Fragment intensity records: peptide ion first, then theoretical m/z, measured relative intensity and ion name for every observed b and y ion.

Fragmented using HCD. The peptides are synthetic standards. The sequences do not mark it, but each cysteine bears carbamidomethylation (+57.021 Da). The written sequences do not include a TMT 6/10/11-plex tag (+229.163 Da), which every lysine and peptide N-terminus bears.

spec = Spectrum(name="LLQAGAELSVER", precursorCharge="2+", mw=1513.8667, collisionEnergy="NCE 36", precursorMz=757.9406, peakList=[
    (175.119,77.0,"y1"),
    (304.162,7.0,"y2"),
    (343.254,100.0,"b1"),
    (403.230,4.0,"y3"),
    (456.338,62.0,"b2"),
    (490.262,10.0,"y4"),
    (584.397,56.0,"b3"),
    (603.346,40.0,"y5"),
    (655.434,24.0,"b4"),
    (712.456,25.0,"b5"),
    (732.389,7.0,"y6"),
    (783.493,30.0,"b6"),
    (803.426,8.0,"y7"),
    (860.447,40.0,"y8"),
    (912.535,62.0,"b7"),
    (931.484,52.0,"y9"),
    (1025.619,19.0,"b8"),
    (1059.543,52.0,"y10"),
    (1112.651,20.0,"b9"),
    (1172.627,89.0,"y11"),
    (1211.720,2.0,"b10"),
    (1340.762,22.0,"b11")
])

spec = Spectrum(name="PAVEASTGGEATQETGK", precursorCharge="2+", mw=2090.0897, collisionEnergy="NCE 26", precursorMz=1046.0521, peakList=[
    (376.276,27.3,"y1"),
    (398.260,36.4,"b2"),
    (433.297,36.4,"y2"),
    (497.328,81.8,"b3"),
    (534.345,63.6,"y3"),
    (626.371,100.0,"b4"),
    (663.387,27.3,"y4"),
    (697.408,81.8,"b5"),
    (784.440,45.5,"b6"),
    (885.488,36.4,"b7"),
    (942.509,27.3,"b8"),
    (963.531,54.5,"y7"),
    (1128.573,54.5,"b10"),
    (1206.616,36.4,"y10"),
    (1394.696,45.5,"y12"),
    (1465.733,27.3,"y13")
])

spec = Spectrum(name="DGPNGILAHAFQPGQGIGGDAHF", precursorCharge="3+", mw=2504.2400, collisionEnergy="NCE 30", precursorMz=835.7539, peakList=[
    (303.145,22.7,"y2"),
    (345.197,6.7,"b1"),
    (374.182,14.7,"y3"),
    (402.219,1.3,"b2"),
    (489.209,2.7,"y4"),
    (528.249,5.3,"y11++"),
    (546.231,4.0,"y5"),
    (552.804,78.7,"b9++"),
    (588.322,93.3,"b10++"),
    (603.252,18.7,"y6"),
    (661.856,57.3,"b11++"),
    (716.336,5.3,"y7"),
    (725.886,100.0,"b12++"),
    (769.860,9.3,"y15++"),
    (773.358,12.0,"y8"),
    (783.420,25.3,"b6"),
    (802.923,4.0,"b14++"),
    (805.379,2.7,"y16++"),
    (866.952,12.0,"b15++"),
    (895.463,8.0,"b16++"),
    (896.504,25.3,"b7"),
    (952.005,8.0,"b17++"),
    (958.438,6.7,"y10"),
    (967.541,61.3,"b8"),
    (980.516,2.7,"b18++"),
    (1055.490,82.7,"y11"),
    (1066.540,21.3,"b20++"),
    (1102.058,24.0,"b21++"),
    (1104.600,4.0,"b9"),
    (1175.637,4.0,"b10"),
    (1183.549,5.3,"y12"),
    (1330.617,14.7,"y13"),
    (1401.655,13.3,"y14"),
    (1450.764,8.0,"b12"),
    (1538.714,2.7,"y15")
])

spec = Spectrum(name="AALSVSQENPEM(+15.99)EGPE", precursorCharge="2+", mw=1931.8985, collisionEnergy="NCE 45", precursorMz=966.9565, peakList=[
    (148.060,5.0,"y1"),
    (245.113,86.0,"y2"),
    (301.207,56.0,"b1"),
    (302.135,15.0,"y3"),
    (372.244,95.0,"b2"),
    (431.177,1.0,"y4"),
    (485.328,78.0,"b3"),
    (572.361,100.0,"b4"),
    (671.429,30.0,"b5"),
    (758.461,20.0,"b6"),
    (886.520,9.0,"b7"),
    (1015.562,9.0,"b8"),
    (1129.605,4.0,"b9")
])

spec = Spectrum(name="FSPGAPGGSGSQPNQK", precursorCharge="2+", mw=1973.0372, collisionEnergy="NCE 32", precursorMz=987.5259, peakList=[
    (376.276,5.8,"y1"),
    (377.239,11.1,"b1"),
    (464.271,18.5,"b2"),
    (504.334,3.2,"y2"),
    (561.323,0.5,"b3"),
    (618.345,5.5,"b4"),
    (643.339,6.5,"y11++"),
    (678.857,0.9,"y12++"),
    (689.382,18.7,"b5"),
    (715.430,23.1,"y4"),
    (755.894,4.6,"y14++"),
    (786.435,0.5,"b6"),
    (799.410,2.1,"y15++"),
    (843.489,2.1,"y5"),
    (900.478,1.2,"b8"),
    (930.521,1.4,"y6"),
    (987.510,100.0,"b9"),
    (1044.531,0.7,"b10"),
    (1074.574,1.4,"y8"),
    (1131.563,3.2,"b11"),
    (1188.617,1.6,"y10"),
    (1259.622,4.8,"b12"),
    (1285.670,15.7,"y11"),
    (1356.707,1.4,"y12"),
    (1413.728,1.4,"y13"),
    (1470.718,0.7,"b14"),
    (1510.781,6.2,"y14"),
    (1597.813,2.1,"y15"),
    (1598.776,2.3,"b15")
])

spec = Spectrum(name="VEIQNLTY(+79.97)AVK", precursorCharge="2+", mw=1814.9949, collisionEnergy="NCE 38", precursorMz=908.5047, peakList=[
    (329.239,51.0,"b1"),
    (376.276,100.0,"y1"),
    (458.281,100.0,"b2"),
    (475.344,28.0,"y2"),
    (546.381,27.0,"y3"),
    (571.365,34.0,"b3"),
    (699.424,28.0,"b4"),
    (789.411,11.0,"y4"),
    (813.467,26.0,"b5"),
    (890.459,14.0,"y5"),
    (926.551,15.0,"b6"),
    (1003.543,7.0,"y6"),
    (1027.599,8.0,"b7"),
    (1117.586,8.0,"y7"),
    (1270.628,4.0,"b8"),
    (1341.665,5.0,"b9"),
    (1358.728,3.0,"y9"),
    (1440.734,4.0,"b10"),
    (1487.771,2.0,"y10")
])